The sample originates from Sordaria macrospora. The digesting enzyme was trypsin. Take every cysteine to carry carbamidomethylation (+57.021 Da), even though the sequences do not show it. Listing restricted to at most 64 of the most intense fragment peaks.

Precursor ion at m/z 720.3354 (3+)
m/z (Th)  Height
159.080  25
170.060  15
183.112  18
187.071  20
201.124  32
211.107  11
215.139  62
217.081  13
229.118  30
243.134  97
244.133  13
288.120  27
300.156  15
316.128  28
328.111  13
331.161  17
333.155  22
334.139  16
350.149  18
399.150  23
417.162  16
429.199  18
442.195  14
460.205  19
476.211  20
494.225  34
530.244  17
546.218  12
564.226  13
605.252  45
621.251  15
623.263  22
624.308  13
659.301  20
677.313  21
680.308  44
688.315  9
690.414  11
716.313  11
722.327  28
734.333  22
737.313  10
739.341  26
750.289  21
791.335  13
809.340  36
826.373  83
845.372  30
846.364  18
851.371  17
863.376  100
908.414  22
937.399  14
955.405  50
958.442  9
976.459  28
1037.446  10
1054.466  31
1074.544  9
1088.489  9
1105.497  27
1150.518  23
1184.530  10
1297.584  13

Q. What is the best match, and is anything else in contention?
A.
#1 IETDAFGEIEVESDKYWGA - 0.99

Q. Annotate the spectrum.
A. 187.071: int(DA), 201.124: int(EV-CO), 211.107: int(EV-H2O), 215.139: a2, 217.081: int(TD), 229.118: int(EV), 243.134: b2, 288.120: int(TDA), 300.156: int(GEI), 331.161: int(SDK), 333.155: y3, 334.139: int(DAF), 350.149: int(YW), 417.162: int(ETDA), 429.199: int(GEIE), 460.205: int(ESDK), 494.225: int(SDKY), 530.244: b5, 624.308: y5, 659.301: b6-H2O, 677.313: b6, 716.313: b7-H2O, 734.333: b7, 739.341: y6, 809.340: y7-NH3, 826.373: y7, 845.372: b8-H2O, 863.376: b8, 908.414: y16 2+, 937.399: y8-H2O, 955.405: y8, 958.442: b9-H2O, 976.459: b9, 1037.446: y9-NH3, 1054.466: y9, 1105.497: b10

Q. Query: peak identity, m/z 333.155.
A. That's y3 at m/z 333.155, in other words the last 3 residues (WGA), charge 1+.

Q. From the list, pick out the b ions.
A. b2, b5, b6, b7, b8, b9 and b10.

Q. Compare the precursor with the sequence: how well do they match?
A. The theoretical value, m/z 720.3320, yields a relative error of +4.7 ppm.

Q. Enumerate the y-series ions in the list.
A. y3, y5, y6, y7, y8, y9 and y16.